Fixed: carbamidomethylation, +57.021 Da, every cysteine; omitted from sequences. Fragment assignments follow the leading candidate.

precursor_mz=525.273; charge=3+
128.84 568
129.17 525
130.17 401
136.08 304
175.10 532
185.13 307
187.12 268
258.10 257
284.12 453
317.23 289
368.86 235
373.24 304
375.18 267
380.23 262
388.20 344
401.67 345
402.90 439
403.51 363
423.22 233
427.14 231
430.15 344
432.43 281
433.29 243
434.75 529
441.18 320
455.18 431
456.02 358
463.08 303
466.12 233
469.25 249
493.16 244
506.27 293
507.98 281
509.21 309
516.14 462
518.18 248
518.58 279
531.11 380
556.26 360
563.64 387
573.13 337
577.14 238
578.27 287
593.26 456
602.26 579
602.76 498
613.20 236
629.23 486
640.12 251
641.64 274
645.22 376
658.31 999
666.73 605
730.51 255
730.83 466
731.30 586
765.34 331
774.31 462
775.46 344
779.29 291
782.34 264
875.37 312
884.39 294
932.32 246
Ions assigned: 175.10 (y1), 516.14 (y4), 645.22 (y5), 774.31 (y6), 388.20 (y6^2+), 509.21 (y8^2+), 602.26 (y10^2+), 666.73 (y11^2+), 731.30 (y12^2+), 782.34 (b7-H2O), 578.27 (b10-H2O^2+)
Peptide: IKEGEDKEEDILR
Match confidence: high
Elemental formula: C66H112N18O26
Calculated monoisotopic mass: 1572.7995 Da
Matched intensity: 21%
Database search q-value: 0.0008
Residues the ladder does not order: G4-E5, D6-K7, D10-L12

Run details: organism=Trichodesmium erythraeum IMS101. The sample: strain: IMS101. The protease here was trypsin. Spectra from Orbitrap Fusion. Fragment m/z values are accurate only to about 0.5.